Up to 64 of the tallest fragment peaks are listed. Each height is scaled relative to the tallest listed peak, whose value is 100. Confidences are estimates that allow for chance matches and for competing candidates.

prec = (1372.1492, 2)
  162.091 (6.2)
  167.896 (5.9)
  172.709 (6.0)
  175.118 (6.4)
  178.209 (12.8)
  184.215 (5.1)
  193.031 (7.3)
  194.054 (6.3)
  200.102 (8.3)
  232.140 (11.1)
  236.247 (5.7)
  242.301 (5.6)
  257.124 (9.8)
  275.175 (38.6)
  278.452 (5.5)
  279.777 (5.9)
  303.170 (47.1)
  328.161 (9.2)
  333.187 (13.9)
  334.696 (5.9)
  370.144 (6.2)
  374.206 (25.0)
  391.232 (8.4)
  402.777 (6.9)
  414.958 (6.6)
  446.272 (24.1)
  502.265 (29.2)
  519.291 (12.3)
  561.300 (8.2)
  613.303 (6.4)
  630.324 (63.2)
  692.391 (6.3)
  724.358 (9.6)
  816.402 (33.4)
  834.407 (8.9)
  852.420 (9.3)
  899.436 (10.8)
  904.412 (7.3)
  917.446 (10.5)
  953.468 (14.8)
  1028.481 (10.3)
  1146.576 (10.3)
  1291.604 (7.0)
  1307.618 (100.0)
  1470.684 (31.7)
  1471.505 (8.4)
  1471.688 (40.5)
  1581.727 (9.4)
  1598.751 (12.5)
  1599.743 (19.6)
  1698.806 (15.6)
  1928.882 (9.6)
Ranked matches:
  [+26.0157]-LYAQQWTEVQYPQETQYDLTGR (prob. 0.90)
Explained intensity: 77%
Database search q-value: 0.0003
From protein: RagB/SusD domain protein (Fjoh_0404, A5FMX2)
Residues: 64-85
Measured neutral mass: 2742.284 Da
Residues whose order the peaks leave open: L1-Y2, E8-V9, P12-E14
Fragment annotation: y1 +R = 175.118; y2 +G = 232.140; y3 +T = 333.187; y4 +L = 446.272; y5 +D = 561.300; y6 +Y = 724.358; y7 +Q = 852.420; y8 +T = 953.468; y11 +PQE = 1307.618; y12 +Y = 1470.684; y13 +Q = 1598.751; b2 +[+26.0157]-LY = 303.170; b3 +A = 374.206; b4 +Q = 502.265; b5 +Q = 630.324; b6 +W = 816.402; b7 +T = 917.446; y7-H2O = 834.407; y13-NH3 = 1581.727; b5-NH3 = 613.303; b7-H2O = 899.436; b8-H2O = 1028.481; a2 = 275.175; int(AQ) = 200.102; int(QQ) = 257.124; int(AQQ) = 328.161; y12 iso1 = 1471.688; y13 iso1 = 1599.743

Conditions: Organism of origin: Flavobacterium johnsoniae UW101. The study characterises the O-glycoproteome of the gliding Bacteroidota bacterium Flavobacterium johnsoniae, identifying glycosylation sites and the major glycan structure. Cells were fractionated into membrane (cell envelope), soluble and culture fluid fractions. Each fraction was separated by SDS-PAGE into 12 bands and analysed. The sample: strain: UW101; extract: SDS-PAGE gel bands, trypsin digest. Proteolysis was carried out with trypsin. For these measurements the instrument was Orbitrap Fusion Lumos.